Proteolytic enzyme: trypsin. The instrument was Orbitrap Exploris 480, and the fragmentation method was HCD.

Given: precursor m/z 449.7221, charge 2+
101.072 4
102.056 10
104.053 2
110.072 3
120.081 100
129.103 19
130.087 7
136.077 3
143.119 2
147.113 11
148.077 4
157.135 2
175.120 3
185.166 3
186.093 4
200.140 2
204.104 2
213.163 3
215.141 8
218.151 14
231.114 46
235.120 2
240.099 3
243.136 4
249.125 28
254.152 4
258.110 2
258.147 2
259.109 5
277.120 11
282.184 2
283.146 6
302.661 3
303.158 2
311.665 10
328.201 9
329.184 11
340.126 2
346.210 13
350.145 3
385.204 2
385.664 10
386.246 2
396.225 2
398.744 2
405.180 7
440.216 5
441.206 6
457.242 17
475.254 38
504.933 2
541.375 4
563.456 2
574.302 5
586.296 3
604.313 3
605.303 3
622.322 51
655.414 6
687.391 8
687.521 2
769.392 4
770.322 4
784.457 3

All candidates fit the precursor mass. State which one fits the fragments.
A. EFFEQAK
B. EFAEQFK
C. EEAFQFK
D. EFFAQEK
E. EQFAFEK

Best fit: A
Matched b and y ions by option: 9 for A, 6 for B, 3 for C, 7 for D and 5 for E.

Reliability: 0.99
Fragment matches: 101.07: imm. Q | 102.06: a1 | 120.08: imm. F | 129.10: y1-18 | 130.09: y1-17 | 147.11: y1 | 200.14: y2-18 | 218.15: y2 | 240.10: internal-EQ-18 | 249.13: a2 | 258.11: internal-EQ | 259.11: b2-18 | 277.12: b2 | 302.66: y5-18^2 | 311.67: y5^2 | 328.20: y3-18 | 329.18: y3-17 | 346.21: y3 | 385.20: y6^2 | 405.18: internal-FEQ | 441.21: precursor-17^2 | 457.24: y4-18 | 475.25: y4 | 604.31: y5-18 | 622.32: y5 | 769.39: y6